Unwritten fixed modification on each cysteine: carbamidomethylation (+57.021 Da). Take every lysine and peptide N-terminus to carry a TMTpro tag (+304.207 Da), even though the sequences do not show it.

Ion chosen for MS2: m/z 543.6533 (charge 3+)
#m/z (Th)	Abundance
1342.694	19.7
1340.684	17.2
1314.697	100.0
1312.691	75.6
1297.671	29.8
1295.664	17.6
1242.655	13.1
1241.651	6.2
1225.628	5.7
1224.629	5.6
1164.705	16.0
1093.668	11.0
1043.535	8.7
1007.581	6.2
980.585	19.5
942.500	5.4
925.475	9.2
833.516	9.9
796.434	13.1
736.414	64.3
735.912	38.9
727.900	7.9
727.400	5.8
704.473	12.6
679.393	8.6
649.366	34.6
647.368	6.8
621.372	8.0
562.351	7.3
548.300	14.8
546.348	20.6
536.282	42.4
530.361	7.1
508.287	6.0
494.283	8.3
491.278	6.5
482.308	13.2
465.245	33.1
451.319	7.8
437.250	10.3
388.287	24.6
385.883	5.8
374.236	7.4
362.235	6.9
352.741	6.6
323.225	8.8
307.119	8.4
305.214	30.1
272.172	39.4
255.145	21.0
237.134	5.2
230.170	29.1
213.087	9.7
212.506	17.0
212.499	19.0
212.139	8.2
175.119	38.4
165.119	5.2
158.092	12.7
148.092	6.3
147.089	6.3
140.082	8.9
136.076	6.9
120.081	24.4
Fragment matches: 175.119 = y(1) +R, 272.172 = y(2) +P, 704.473 = y(3) +K, 352.741 = y(3) 2+, 833.516 = y(4) +E, 980.585 = y(5) +F, 1093.668 = y(6) +L, 1164.705 = y(7) +A, 465.245 = b(1) +C, 536.282 = b(2) +A, 649.366 = b(3) +L, 796.434 = b(4) +F, 925.475 = b(5) +E, 679.393 = b(6) 2+ +K, 158.092 = y(1)-NH3, 255.145 = y(2)-NH3, 437.250 = a(1), 508.287 = a(2), 621.372 = a(3), 120.081 = imm F, 305.214 = cleaved tag
Match: CALFEKPR
Certainty: confident
Could also be: none found
Calculated mass: 1627.9365 Da | Mass error: +0.9 ppm | Protein match: Unconventional myosin-Va (Myo5a, Q9QYF3) | Organism: Rattus norvegicus

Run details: Species: Rattus norvegicus. Recorded for this sample: material: whole brain. The protein sample was treated with trypsin for digestion. Mass spectrometer: Orbitrap Fusion. Fragmentation method: HCD.